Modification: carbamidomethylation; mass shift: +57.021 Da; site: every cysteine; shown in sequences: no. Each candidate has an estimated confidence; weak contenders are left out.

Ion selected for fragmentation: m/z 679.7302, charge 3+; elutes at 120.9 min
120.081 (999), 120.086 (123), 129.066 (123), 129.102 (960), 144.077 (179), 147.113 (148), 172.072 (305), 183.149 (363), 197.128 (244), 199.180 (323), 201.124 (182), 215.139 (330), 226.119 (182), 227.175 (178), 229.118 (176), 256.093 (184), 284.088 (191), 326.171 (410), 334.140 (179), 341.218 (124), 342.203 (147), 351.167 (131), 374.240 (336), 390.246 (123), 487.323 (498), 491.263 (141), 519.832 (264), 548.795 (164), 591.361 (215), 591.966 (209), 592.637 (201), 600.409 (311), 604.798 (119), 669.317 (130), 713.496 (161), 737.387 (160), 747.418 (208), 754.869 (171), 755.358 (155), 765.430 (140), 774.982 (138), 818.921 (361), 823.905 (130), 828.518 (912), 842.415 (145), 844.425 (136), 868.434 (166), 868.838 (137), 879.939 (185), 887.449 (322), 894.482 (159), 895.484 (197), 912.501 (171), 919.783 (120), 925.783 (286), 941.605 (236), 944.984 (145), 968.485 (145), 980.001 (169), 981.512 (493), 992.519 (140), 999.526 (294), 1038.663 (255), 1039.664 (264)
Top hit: LIVHQSSFSPLDLIINLK (confidence 99%)
Chemical formula: C95H157N23O26
Cleavages seen: 12 of 17
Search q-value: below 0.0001
Species: Trichoplusia ni
Residues whose order the peaks leave open: V3-Q5, N16-L17
Assignments: 147.11 y1 | 374.24 y3 | 487.32 y4 | 600.41 y5 | 713.50 y6 | 828.52 y7 | 941.61 y8 | 1038.66 y9 | 519.83 y9++ | 227.18 b2 | 591.36 b5 | 765.43 b7 | 912.50 b8 | 999.53 b9 | 548.80 b10++ | 129.10 y1-H2O | 747.42 b7-H2O | 894.48 b8-H2O | 981.51 b9-H2O | 491.26 b9-H2O++ | 199.18 a2 | 201.12 int(LD-CO) | 229.12 int(LD) | 326.17 int(PLD) | 341.22 int(IIN) | 342.20 int(LDL) | 120.08 immonium F | 1039.66 y9 M+1

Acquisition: Sample source (organism): Trichoplusia ni. Experimental condition: strain: High Five cells; material: purified recombinant human UBR4/KCMF1/CALM1 complex with copurified insect proteins; extract: HisTrap affinity and size-exclusion purification. Peptides were generated by digestion with trypsin. Spectra were recorded on Orbitrap Exploris 480 using HCD fragmentation.